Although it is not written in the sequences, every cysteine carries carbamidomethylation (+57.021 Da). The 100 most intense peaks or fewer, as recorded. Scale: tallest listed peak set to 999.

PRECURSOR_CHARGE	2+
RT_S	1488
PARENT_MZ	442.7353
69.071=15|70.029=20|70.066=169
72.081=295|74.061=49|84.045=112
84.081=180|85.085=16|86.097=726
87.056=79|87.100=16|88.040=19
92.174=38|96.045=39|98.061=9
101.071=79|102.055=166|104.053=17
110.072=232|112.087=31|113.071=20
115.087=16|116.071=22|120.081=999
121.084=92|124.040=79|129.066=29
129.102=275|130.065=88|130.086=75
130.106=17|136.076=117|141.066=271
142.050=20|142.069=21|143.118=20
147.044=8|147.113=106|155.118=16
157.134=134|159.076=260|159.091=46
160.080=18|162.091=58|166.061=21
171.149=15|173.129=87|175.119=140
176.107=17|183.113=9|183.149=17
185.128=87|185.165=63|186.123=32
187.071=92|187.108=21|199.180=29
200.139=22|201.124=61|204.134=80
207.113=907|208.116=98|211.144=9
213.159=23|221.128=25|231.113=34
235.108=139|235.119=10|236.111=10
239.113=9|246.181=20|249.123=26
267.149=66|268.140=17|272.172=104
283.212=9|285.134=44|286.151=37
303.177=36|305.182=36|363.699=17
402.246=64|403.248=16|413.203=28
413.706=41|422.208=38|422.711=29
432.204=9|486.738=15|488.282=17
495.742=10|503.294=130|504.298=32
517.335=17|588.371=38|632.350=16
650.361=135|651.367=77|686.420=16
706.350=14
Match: SFFTVQR, near certain
Molecular formula: C41H61N11O11 | Error: +1.0 ppm | Bonds covered: 5 of 6
Annotation: 120.081 [imm. F], 207.113 [a_2], 72.081 [imm. V], 175.119 [y_1], 235.108 [b_2], 650.361 [y_5], 503.294 [y_4], 84.045 [imm. Q-NH3], 208.116 [a_2 M+1], 121.084 [imm. F M+1], 101.071 [imm. Q], 651.367 [y_5 M+1], 402.246 [y_3], 74.061 [imm. T], 286.151 [y_2-NH3], 303.177 [y_2], 504.298 [y_4 M+1], 112.087 [imm. R-NH3], 403.248 [y_3 M+1], 632.350 [y_5-H2O], 236.111 [b_2 M+1]

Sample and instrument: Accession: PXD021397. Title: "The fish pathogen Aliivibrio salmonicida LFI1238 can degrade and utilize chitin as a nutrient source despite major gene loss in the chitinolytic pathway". The sample material stems from Aliivibrio salmonicida LFI1238. Recorded for this sample: strain: LFI1238; medium: minimal medium with 1% beta-chitin as sole carbon source; time: mid-exponential phase. enzyme=trypsin. Acquisition: HCD on Q Exactive.